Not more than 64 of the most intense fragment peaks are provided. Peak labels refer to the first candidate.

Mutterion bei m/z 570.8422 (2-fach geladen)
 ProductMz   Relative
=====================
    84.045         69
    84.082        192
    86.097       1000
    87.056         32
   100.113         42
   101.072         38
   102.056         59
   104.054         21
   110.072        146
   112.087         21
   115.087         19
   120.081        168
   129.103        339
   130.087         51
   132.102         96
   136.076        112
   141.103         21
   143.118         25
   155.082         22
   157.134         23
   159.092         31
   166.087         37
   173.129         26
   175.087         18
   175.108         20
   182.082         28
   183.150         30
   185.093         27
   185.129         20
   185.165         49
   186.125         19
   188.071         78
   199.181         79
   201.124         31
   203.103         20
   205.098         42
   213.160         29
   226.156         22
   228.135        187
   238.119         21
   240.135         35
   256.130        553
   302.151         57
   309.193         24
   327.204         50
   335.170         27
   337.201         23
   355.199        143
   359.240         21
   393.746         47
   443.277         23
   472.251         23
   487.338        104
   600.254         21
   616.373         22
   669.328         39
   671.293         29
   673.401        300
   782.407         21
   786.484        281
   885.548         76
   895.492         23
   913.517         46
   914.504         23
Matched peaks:
- E-H2O immonium, 84.045
- K-NH3 immonium, 84.082
- L/I immonium, 86.097
- N immonium, 87.056
- E immonium, 102.056
- R-NH3 immonium, 112.087
- y1, 132.102
- y2-H2O, 185.129
- int LV-CO, 185.165
- int LV, 213.160
- a2, 228.135
- b2-H2O, 238.119
- b2, 256.130
- a3, 327.204
- y6(2+), 337.201
- b3, 355.199
- y3, 359.240
- y7(2+), 393.746
- y8(2+), 443.277
- y4, 487.338
- y5, 616.373
- y6, 673.401
- y7, 786.484
- y8, 885.548
Proposed sequence: [+27.9949]-NLVLGEKRAL
Assignment confidence: 0.85
Modifications: formylation on the N-terminus; Precursor mass error: +3.1 ppm; Intensity explained: 64%; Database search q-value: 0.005; Organism: Nitrospira moscoviensis; Order not shown by the fragments: N1-L2, R8-A9

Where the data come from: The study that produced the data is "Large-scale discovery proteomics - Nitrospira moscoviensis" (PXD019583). Organism: Nitrospira moscoviensis. Conditions of this sample: strain: M-1; genome: NZ_CP011801.1; material: cells; medium: NOB mineral salts medium with nitrite; setting: membrane bioreactor, steady state; extract: membrane protein fraction (DDM solubilised). Protein digestion was performed with chymotrypsin. MS instrument: Q Exactive.